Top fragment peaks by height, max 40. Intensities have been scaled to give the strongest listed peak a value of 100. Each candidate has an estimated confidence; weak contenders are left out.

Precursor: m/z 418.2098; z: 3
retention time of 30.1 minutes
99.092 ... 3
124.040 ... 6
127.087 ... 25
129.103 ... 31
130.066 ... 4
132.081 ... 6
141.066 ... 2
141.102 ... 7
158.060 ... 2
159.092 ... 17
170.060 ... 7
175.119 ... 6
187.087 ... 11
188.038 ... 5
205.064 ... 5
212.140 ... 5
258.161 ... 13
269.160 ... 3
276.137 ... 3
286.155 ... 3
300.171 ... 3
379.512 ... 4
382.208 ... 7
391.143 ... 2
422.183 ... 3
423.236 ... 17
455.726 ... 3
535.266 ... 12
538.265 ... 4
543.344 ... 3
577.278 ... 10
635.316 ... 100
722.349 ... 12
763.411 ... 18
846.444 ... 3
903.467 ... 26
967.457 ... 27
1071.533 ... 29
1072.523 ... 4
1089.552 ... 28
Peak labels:
y1 175.119
y3 423.236
y4 538.265
y5 635.316
y6 763.411
y6 2+ 382.208
y7 2+ 455.726
y9 2+ 577.278
b2 286.155
y7-CH4SO 846.444
y8-CH4SO 903.467
y9-CH4SO 1089.552
a2 258.161
internal GM[Oxidation] 205.064
internal M[Oxidation]K 276.137
internal WGM[Oxidation] 391.143
immonium W 159.092
Peptide matches:
1. VWGM[Oxidation]KPDFTR	99%
Mods: oxidation on M4
Chemical formula: C57H85N15O15S
Share of listed intensity explained: 55%
Protein match: Peptidase M20 dimerisation domain-containing protein (SMACR_06937, A0A8S8ZS56)
Location: 460-469
Observed mass: 1251.608 Da

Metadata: The biological source of the sample is Sordaria macrospora. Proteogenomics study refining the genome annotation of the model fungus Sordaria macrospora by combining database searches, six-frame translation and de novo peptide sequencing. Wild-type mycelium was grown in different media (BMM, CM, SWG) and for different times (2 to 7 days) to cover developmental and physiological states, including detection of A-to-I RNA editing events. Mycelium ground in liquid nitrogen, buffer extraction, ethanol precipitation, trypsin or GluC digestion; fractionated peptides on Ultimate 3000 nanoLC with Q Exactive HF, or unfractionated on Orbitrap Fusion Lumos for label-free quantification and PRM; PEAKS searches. Recorded for this sample: strain: R19027 (wild type); genotype: wild type; genome: PRJNA391581; material: mycelium; time: 7 days; medium: BMM liquid medium; method: trypsin digestion, pH 8. Protein digestion was performed with trypsin.